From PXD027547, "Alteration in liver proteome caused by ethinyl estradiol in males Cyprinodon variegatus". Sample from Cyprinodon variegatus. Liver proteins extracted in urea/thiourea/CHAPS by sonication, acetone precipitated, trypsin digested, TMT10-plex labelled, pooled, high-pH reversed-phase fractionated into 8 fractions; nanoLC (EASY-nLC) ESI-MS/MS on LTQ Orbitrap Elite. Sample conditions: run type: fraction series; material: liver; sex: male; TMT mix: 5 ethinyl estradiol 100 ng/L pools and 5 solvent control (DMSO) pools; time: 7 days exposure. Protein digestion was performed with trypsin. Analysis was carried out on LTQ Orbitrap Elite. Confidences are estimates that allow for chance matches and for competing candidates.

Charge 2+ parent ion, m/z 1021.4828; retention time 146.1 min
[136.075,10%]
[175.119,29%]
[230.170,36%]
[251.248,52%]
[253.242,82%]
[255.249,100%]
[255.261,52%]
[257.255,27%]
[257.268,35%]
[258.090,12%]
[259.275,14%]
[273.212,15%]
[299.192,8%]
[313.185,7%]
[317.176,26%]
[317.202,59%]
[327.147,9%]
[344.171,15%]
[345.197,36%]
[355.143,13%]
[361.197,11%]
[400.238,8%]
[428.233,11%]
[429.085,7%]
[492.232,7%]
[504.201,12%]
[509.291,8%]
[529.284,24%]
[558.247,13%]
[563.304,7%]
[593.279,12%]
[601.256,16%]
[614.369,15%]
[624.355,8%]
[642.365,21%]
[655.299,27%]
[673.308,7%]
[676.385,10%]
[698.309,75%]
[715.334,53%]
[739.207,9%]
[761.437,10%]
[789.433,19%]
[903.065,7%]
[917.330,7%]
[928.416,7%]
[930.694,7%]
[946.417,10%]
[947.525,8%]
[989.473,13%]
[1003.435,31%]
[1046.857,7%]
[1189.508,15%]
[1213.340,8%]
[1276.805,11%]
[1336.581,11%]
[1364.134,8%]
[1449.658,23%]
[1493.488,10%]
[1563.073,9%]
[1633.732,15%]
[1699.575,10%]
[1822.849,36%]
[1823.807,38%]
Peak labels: 175.12 = y1 +R | 361.20 = y2 +W | 715.33 = y5 +PPC(cam) | 946.42 = y8 +SGS | 1003.44 = y9 +G | 1189.51 = y10 +W | 1336.58 = y11 +F | 1449.66 = y12 +L | 345.20 = b1 +(tmt)-D | 492.23 = b2 +M(ox) | 593.28 = b3 +T | 344.17 = y2-NH3 | 504.20 = y3-NH3 | 601.26 = y4-NH3 | 698.31 = y5-NH3 | 928.42 = y8-H2O | 428.23 = b2-CH4SO | 529.28 = b3-CH4SO | 642.37 = b4-CH4SO | 789.43 = b5-CH4SO | 317.20 = a1 | 989.47 = precursor-CH4SO^2+ | 355.14 = internal PPC(cam) | 230.17 = cleaved tag
Top candidate: (tmt)-DM(ox)TLFWGSGSPPC(cam)WR (prob. 99%)
Elemental formula: C89[13C]4H133N22[15N]O25S2
Bonds covered: 10 of 14
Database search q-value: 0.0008
Protein: Glutathione S-transferase rho (A0A3Q2E7J5)
Position in protein: 49-63
Taxon: Cyprinodon variegatus
Measured neutral mass: 2040.951 Da
Residues the ladder does not order: S8-S10, P11-C13